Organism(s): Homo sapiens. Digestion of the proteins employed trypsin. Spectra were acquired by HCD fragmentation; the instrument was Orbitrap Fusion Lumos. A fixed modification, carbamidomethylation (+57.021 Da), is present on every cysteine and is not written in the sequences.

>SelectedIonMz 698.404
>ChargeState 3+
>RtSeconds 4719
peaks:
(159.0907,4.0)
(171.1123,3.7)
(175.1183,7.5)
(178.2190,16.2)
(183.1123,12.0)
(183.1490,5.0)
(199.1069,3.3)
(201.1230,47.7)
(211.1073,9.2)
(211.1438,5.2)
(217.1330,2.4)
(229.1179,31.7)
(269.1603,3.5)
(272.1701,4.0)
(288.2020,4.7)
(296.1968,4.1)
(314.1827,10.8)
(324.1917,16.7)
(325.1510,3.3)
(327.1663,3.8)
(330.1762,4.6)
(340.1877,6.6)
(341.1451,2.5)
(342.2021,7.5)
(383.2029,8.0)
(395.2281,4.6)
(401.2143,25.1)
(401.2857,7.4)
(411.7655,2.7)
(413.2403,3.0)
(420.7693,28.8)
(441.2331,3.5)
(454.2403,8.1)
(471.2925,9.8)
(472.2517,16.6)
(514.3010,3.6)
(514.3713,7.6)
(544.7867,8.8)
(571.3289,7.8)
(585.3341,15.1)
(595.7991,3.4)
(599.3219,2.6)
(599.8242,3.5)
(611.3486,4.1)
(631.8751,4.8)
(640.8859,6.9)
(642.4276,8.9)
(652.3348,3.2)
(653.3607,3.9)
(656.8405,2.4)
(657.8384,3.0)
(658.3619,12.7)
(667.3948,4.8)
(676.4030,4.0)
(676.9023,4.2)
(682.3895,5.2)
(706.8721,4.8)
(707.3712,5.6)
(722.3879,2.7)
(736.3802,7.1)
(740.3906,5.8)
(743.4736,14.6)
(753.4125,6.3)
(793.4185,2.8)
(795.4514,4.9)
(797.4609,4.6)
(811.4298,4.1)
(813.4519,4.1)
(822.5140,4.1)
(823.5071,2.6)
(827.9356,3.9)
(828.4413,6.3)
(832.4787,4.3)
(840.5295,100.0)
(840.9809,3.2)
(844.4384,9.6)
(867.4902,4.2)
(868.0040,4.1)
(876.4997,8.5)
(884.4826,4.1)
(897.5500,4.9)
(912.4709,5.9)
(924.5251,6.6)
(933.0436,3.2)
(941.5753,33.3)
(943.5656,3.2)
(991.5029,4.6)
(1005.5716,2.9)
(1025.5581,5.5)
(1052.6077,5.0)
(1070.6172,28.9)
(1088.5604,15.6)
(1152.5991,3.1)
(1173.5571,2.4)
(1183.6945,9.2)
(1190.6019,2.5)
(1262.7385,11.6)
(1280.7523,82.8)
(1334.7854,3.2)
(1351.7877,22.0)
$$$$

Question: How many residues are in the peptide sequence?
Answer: It has 18 residues.

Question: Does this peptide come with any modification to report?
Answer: Yes, the peptide has a diglycine remnant of ubiquitin on K6.

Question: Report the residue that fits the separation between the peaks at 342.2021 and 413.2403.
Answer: The spacing comes out at 71.0382. That corresponds to alanine (A), residue mass 71.0371.

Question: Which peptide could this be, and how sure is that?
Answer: {"EVIASK[GG]APLETPTQLLLR": "very strong"}

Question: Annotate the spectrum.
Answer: y(1) 175.1183; y(2) 288.2020; y(3) 401.2857; y(4) 514.3713; y(5) 642.4276; y(6) 743.4736; y(7) 840.5295; y(7) 2+ 420.7693; y(8) 941.5753; y(8) 2+ 471.2925; y(9) 1070.6172; y(10) 1183.6945; y(11) 1280.7523; y(11) 2+ 640.8859; y(12) 1351.7877; y(12) 2+ 676.4030; y(13) 2+ 797.4609; y(14) 2+ 840.9809; y(15) 2+ 876.4997; y(16) 2+ 933.0436; b(2) 229.1179; b(3) 342.2021; b(4) 413.2403; b(7) 813.4519; y(7)-H2O 822.5140; y(7)-NH3 823.5071; y(7)-H2O 2+ 411.7655; y(9)-H2O 1052.6077; y(11)-H2O 1262.7385; y(11)-H2O 2+ 631.8751; y(12)-H2O 2+ 667.3948; y(14)-NH3 2+ 832.4787; y(15)-H2O 2+ 867.4902; y(16)-NH3 2+ 924.5251; b(2)-H2O 211.1073; b(3)-H2O 324.1917; b(4)-H2O 395.2281; b(9)-H2O 1005.5716; a(2) 201.1230; internal TP-CO 171.1123; internal PL-CO 183.1490; internal TP 199.1069; internal PL 211.1438; internal K[GG]A 314.1827; internal PTQ 327.1663; internal SK[GG] 330.1762; internal PLE 340.1877; internal ASK[GG]-H2O 383.2029; internal ASK[GG] 401.2143; internal PLET 441.2331; internal ASK[GG]A 472.2517; y(12) 2+ 13C 676.9023

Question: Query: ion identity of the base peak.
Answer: m/z 840.5295, ion y(7), the last 7 residues (PTQLLLR), charge 1+.

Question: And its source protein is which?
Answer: Pleckstrin homology domain-containing family H member 3 (PLEKHH3, Q7Z736), residues 196 to 213.

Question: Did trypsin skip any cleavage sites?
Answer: The peptide contains none.